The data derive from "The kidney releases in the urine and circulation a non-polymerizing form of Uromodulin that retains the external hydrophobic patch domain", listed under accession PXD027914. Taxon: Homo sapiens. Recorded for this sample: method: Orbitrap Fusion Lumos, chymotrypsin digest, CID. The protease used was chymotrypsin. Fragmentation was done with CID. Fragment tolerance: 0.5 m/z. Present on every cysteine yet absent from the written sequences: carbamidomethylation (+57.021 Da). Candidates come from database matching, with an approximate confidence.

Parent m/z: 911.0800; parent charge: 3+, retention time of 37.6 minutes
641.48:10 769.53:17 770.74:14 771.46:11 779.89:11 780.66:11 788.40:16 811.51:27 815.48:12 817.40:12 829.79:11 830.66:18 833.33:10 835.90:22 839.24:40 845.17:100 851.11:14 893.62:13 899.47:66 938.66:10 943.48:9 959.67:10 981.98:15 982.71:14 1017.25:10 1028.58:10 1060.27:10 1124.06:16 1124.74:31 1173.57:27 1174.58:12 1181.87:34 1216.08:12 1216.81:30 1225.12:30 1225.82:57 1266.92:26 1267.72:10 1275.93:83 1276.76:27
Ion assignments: 815.48: y7, 943.48: y8 +Q, 1173.57: y10 +TE, 938.66: y17++, 981.98: y18++ +S, 641.48: b6, 769.53: b7 +Q, 1028.58: b10 +SGN(+0.98), 779.89: b15++, 830.66: b16++ +T, 1060.27: b20++, 1124.06: b21++ +K, 1181.87: b22++ +D, 1225.12: b23++ +S, 1275.93: b24++ +T, 1216.08: b23-H2O++, 1174.58: y10 isotope
Best match: KVDNALQSGN(+0.98)SQESVTEQDSKDSTY (more likely than not, 80%) or KVDNALQSGNSQ(+0.98)ESVTEQDSKDSTY (less likely, 5%)
Same sequence; the site is what is uncertain.